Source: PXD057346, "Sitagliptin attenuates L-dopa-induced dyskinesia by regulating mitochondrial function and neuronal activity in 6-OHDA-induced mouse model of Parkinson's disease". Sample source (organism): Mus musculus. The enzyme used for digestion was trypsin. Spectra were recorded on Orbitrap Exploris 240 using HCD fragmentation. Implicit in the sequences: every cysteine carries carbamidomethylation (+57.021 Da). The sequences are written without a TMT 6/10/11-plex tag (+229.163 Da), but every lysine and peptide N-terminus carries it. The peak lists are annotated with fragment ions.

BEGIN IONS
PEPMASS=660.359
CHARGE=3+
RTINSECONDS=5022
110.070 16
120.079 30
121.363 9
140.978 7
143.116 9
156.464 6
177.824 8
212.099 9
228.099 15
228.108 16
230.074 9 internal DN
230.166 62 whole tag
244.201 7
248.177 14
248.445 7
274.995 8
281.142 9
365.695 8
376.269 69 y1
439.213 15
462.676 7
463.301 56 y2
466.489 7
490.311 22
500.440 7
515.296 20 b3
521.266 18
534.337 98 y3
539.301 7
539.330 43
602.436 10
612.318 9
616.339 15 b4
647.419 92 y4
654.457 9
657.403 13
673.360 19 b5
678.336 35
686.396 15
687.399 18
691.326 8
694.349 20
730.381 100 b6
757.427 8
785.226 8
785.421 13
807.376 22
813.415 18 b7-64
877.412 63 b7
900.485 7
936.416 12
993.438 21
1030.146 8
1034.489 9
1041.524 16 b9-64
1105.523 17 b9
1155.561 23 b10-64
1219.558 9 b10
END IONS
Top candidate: IGN[+0.9840]TGGM[+15.9949]LDNILASK (very likely, 95%)
Chemical formula: C79[13C]8H149N19[15N]2O28S; Explained intensity: 56%; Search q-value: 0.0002; From protein: ATP-citrate synthase (Acly, Q91V92); Observed mass: 1978.055 Da; Residues the ladder does not order: I1-N3, L8-D9